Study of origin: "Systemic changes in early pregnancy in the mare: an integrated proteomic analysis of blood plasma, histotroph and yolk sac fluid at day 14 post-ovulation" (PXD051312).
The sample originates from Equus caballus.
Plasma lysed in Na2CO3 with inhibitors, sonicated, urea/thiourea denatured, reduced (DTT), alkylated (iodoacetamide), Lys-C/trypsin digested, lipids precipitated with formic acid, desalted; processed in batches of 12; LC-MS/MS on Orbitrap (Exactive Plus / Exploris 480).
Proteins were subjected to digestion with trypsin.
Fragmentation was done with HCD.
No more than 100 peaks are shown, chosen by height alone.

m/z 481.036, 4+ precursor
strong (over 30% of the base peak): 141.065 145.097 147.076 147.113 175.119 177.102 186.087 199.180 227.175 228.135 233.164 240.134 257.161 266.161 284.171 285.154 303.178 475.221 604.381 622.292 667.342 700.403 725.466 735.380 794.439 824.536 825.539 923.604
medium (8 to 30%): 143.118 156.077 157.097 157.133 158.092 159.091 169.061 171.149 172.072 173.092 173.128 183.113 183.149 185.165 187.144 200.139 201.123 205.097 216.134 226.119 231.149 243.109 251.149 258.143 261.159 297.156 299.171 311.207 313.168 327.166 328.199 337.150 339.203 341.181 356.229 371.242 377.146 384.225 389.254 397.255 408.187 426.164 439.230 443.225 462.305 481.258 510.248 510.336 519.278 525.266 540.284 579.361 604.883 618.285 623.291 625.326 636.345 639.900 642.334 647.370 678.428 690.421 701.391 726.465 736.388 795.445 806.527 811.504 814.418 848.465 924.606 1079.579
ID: ANLSGVTAGGGLVVSKIIHK [99%]
Calculated monoisotopic mass: 1920.1156 Da; Explained intensity: 36%; From protein: Serpin B7 (SERPINB7, A0A9L0RQL7); Species: Equus caballus; Observed mass: 1920.115 Da; Order not shown by the fragments: A1-N2, S4-G5, G9-L12, S15-K16
Fragment matches: y1 = 147.113 | a2 = 158.092 | b2-NH3 = 169.061 | int(GGG) = 172.072 | b2 = 186.087 | int(GGL) = 228.135 | int(LSG-H2O) = 240.134 | int(AGGG) = 243.109 | int(LSG) = 258.143 | y2-H2O = 266.161 | y2 = 284.171 | int(GGGL) = 285.154 | b3 = 299.171 | y5-NH3^2 = 311.207 | y3 = 397.255 | b5 = 443.225 | y8^2 = 462.305 | y4 = 510.336 | b6-NH3 = 525.266 | y12^2 = 604.381 | y12^2 13C = 604.883 | b7-H2O = 625.326 | y13^2 = 639.900 | y14^2 = 690.421 | y6 = 725.466 | y6 13C = 726.465 | y7-H2O = 806.527 | y7 = 824.536 | y7 13C = 825.539 | y8 = 923.604 | y8 13C = 924.606 | b13-H2O = 1079.579